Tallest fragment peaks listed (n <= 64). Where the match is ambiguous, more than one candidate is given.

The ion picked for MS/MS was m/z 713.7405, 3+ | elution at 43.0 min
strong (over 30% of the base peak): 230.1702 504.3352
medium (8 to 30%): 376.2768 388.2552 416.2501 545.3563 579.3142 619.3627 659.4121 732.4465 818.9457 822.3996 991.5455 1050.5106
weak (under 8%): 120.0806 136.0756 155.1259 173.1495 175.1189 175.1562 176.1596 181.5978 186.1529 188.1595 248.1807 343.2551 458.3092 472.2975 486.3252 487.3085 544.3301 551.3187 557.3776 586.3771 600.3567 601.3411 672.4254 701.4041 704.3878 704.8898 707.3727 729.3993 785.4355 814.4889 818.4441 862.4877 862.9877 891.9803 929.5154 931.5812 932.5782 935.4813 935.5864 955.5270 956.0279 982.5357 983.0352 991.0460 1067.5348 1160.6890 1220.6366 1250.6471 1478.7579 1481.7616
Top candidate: (tmt)-WYQDLDK(tmt)IDQK(tmt)
ID confidence: very high, 99%
Other contenders: n/a
PTMs: a TMT 6/10/11-plex tag on the N-terminus, a TMT 6/10/11-plex tag on K7 and a TMT 6/10/11-plex tag on K11 | Formula: C90[13C]12H158N19[15N]3O27 | Calculated mass: 2138.1980 Da | Precursor error: +0.8 ppm | Explained intensity: 68% | Bond coverage: 10 of 10 | From protein: Pcyox1l protein (Pcyox1l, B5DEI0) | Taxon: Rattus norvegicus | Observed mass: 2138.200 Da
Peak labels: 230.1702 -> cleaved tag | 504.3352 -> y2 | 416.2501 -> b1 | 545.3563 -> y5++ | 822.3996 -> b4 | 1050.5106 -> b6 | 388.2552 -> a1 | 376.2768 -> y1 | 659.4121 -> y7++ | 619.3627 -> y3 | 818.9457 -> b9++ M+1 | 732.4465 -> y4 | 579.3142 -> b2 | 818.4441 -> b9++ | 586.3771 -> internal-LDK(tmt) | 862.9877 -> y10++ M+1 | 487.3085 -> y2-NH3 | 707.3727 -> b3 | 136.0756 -> imm. Y | 862.4877 -> y10++ | 704.8898 -> b7++ M+1 | 704.3878 -> b7++ | 701.4041 -> internal-DLDK(tmt) | 551.3187 -> a2 | 935.4813 -> b5 | 486.3252 -> y2-H2O

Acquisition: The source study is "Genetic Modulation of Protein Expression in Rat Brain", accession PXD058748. The sample under study is from Rattus norvegicus. Sample conditions: material: whole brain. The protease used was trypsin. Tandem mass spectra were obtained on Orbitrap Fusion by means of HCD fragmentation.